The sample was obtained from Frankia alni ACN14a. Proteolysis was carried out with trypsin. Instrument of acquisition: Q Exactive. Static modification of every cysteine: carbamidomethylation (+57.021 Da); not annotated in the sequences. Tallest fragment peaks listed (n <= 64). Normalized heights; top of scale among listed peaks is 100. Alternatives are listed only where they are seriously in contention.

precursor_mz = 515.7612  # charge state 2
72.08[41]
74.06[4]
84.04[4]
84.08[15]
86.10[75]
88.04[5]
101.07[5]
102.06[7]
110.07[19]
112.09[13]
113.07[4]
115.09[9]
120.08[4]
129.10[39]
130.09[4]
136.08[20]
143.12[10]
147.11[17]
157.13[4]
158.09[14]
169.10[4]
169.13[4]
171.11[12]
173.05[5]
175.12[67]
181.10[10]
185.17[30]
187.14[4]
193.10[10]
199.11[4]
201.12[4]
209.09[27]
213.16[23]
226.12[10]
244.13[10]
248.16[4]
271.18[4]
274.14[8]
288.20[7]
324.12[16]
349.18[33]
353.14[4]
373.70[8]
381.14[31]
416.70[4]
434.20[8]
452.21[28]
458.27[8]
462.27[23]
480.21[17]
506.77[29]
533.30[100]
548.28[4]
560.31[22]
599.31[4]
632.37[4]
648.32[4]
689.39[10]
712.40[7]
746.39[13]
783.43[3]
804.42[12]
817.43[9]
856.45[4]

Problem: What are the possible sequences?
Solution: EPDGVAISSR
Conf.: secure

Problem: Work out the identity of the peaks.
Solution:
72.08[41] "immonium V"
74.06[4] "?"
84.04[4] "immonium E-18"
84.08[15] "?"
86.10[75] "immonium L/I"
88.04[5] "immonium D"
101.07[5] "?"
102.06[7] "a1"
110.07[19] "?"
112.09[13] "immonium R-17"
113.07[4] "?"
115.09[9] "?"
120.08[4] "?"
129.10[39] "?"
130.09[4] "?"
136.08[20] "?"
143.12[10] "VA-28 internal"
147.11[17] "?"
157.13[4] "?"
158.09[14] "y1-17"
169.10[4] "?"
169.13[4] "?"
171.11[12] "VA internal"
173.05[5] "DG internal"
175.12[67] "y1"
181.10[10] "?"
185.17[30] "?"
187.14[4] "?"
193.10[10] "?"
199.11[4] "a2"
201.12[4] "IS internal"
209.09[27] "b2-18"
213.16[23] "?"
226.12[10] "?"
244.13[10] "?"
248.16[4] "?"
271.18[4] "?"
274.14[8] "?"
288.20[7] "?"
324.12[16] "b3-18"
349.18[33] "y3"
353.14[4] "?"
373.70[8] "?"
381.14[31] "b4-18"
416.70[4] "?"
434.20[8] "?"
452.21[28] "?"
458.27[8] "?"
462.27[23] "y4"
480.21[17] "b5-18"
506.77[29] "?"
533.30[100] "y5"
548.28[4] "?"
560.31[22] "?"
599.31[4] "?"
632.37[4] "y6"
648.32[4] "?"
689.39[10] "y7"
712.40[7] "?"
746.39[13] "?"
783.43[3] "?"
804.42[12] "y8"
817.43[9] "?"
856.45[4] "?"